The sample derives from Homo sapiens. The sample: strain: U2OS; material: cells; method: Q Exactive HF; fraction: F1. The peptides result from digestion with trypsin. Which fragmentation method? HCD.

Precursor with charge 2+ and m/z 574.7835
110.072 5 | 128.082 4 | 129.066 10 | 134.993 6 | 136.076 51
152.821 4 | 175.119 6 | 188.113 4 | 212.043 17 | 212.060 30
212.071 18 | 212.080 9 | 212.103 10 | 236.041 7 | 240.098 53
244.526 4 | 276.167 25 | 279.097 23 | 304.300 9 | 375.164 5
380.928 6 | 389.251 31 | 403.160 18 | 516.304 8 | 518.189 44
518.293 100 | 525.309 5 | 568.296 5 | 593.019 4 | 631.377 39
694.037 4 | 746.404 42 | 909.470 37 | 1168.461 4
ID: (-17.03)-QQYDIEITR
Probability correct: 99%
Modifications: cyclisation to pyroglutamate on the N-terminus; Molecular formula: C50H77N13O18; Precursor mass error: +1.3 ppm; From protein: Coiled-coil domain-containing protein 14 (CCDC14, Q49A88); Organism: Homo sapiens; Residues the ladder does not order: Q1-Q2
Labelled peaks: 175.119 y1 | 276.167 y2 | 389.251 y3 | 518.293 y4 | 631.377 y5 | 746.404 y6 | 909.470 y7 | 240.098 b2 | 403.160 b3 | 518.189 b4 | 212.103 a2 | 375.164 a3 | 279.097 int YD | 136.076 imm Y